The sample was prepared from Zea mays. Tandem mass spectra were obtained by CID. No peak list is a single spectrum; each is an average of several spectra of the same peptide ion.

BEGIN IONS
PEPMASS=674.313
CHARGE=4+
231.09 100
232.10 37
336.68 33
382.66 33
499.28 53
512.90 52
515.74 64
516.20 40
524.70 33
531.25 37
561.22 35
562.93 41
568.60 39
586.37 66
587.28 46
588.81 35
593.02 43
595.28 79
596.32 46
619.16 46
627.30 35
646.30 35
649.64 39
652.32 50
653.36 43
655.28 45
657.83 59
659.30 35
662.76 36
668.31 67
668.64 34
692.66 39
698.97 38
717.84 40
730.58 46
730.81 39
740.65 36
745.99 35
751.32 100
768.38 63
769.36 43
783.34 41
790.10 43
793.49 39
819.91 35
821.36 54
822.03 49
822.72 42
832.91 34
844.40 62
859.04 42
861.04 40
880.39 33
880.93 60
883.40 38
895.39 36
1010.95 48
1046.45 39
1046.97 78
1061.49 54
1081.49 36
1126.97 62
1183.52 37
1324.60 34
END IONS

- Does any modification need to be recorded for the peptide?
  Yes, this peptide carries carbamidomethylation on C5 and carbamidomethylation on C8.

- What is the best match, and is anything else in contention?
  {"TEVLC[Carbamidomethyl]ATC[Carbamidomethyl]DAHLGHVFDDGPPPTGK": "99%"}

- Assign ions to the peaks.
  751.32 y21+++, 231.09 b2+, 515.74 y10++, 768.38 y8+, 499.28 y5+, 822.03 y23+++, 1010.95 y19++, 587.28 y17+++, 596.32 y6+, 653.36 y7+, 783.34 b14++, 1046.45 y20++, 883.40 y9+, 832.91 b15++, 880.39 y17++

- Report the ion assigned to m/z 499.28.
  The annotation at m/z 499.28 is y5+, which stands for the last 5 residues (PPTGK), charge 1+.